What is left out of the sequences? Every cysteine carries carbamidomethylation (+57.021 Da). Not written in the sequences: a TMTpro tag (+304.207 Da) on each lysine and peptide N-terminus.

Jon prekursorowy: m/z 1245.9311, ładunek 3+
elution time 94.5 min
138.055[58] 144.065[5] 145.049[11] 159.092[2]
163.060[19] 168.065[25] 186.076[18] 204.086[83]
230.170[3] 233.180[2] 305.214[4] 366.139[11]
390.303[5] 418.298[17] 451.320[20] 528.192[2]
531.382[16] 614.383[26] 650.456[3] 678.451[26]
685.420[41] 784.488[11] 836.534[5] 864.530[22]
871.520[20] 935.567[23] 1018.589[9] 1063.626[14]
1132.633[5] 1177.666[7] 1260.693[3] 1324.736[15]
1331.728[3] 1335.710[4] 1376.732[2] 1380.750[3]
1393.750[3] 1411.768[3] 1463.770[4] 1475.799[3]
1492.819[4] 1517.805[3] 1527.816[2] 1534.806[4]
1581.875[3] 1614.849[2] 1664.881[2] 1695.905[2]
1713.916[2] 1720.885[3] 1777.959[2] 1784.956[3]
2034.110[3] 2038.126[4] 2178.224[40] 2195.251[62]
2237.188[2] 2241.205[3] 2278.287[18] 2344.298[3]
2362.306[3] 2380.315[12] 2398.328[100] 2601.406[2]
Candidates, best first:
  ILFWAQN[Glycan:HexNAc2Hex7]FSVAYK (confidence 0.90)
PTMs: an N-glycan of composition HexNAc2Hex7 on N7
Cleavages seen: 12 of 12
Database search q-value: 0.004
Taxon: Rattus norvegicus
Precursor neutral mass: 3734.771 Da
Residues the ladder does not order: none
Peak identities: [(451.320, "y1"), (614.383, "y2"), (685.420, "y3"), (784.488, "y4"), (871.520, "y5"), (1018.589, "y6"), (1132.633, "y7"), (1260.693, "y8"), (1331.728, "y9"), (1517.805, "y10"), (1664.881, "y11"), (1777.959, "y12"), (418.298, "b1"), (531.382, "b2"), (678.451, "b3"), (864.530, "b4"), (935.567, "b5"), (1063.626, "b6"), (1177.666, "b7"), (1324.736, "b8"), (1411.768, "b9"), (1581.875, "b11"), (1393.750, "b9-H2O"), (1492.819, "b10-H2O"), (390.303, "a1"), (650.456, "a3"), (836.534, "a4"), (138.055, "HexNAc fragment"), (144.065, "HexNAc fragment"), (168.065, "HexNAc-2H2O"), (186.076, "HexNAc-H2O"), (204.086, "HexNAc"), (366.139, "HexHexNAc"), (528.192, "Hex2HexNAc"), (2195.251, "Y0"), (2398.328, "Y1"), (2601.406, "Y2"), (159.092, "imm(W)"), (305.214, "intact tag")]

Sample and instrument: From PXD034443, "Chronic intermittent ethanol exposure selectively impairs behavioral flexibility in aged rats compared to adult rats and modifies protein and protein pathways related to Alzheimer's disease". The sample was sourced from Rattus norvegicus. Conditions of this sample: material: hippocampus; time: aged (70 weeks old at start); tmt mix: ethanol gavage and water gavage rats; fraction: 2. Digestion: trypsin. Analysis was carried out on Q Exactive HF.